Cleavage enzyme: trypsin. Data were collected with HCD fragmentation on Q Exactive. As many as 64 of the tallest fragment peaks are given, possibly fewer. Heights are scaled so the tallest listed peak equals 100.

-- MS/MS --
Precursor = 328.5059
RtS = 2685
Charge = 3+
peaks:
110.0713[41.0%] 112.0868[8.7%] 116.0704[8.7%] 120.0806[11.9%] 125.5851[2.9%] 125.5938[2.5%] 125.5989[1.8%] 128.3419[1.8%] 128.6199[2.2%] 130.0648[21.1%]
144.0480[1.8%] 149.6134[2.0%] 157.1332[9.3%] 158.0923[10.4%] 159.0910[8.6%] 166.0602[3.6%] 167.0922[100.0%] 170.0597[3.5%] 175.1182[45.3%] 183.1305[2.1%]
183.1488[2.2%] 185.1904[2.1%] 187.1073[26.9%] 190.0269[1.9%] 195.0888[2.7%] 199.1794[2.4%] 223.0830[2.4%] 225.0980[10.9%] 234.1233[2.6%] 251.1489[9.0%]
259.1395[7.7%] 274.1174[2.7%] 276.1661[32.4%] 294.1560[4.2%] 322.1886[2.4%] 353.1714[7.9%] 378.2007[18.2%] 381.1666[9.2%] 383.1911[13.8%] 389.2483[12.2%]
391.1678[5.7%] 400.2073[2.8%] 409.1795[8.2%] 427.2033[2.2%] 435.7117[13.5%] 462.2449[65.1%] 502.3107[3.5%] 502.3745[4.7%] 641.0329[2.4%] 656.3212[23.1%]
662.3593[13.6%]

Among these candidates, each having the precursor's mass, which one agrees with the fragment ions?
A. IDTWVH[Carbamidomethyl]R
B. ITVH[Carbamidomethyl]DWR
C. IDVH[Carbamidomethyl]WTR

C
Match counts for b and y ions: 3 for A, 2 for B and 6 for C.

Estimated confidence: good, 90%
Assignments:
110.07	H immonium
112.09	R-NH3 immonium
158.09	y1-NH3
159.09	W immonium
175.12	y1
259.14	y2-NH3
276.17	y2
294.16	int. VH[Carbamidomethyl]
353.17	int. H[Carbamidomethyl]W-CO
378.20	y5^2+
381.17	int. H[Carbamidomethyl]W
409.18	int. DVH[Carbamidomethyl]
427.20	y6-NH3^2+
435.71	y6^2+
462.24	y3
656.32	y4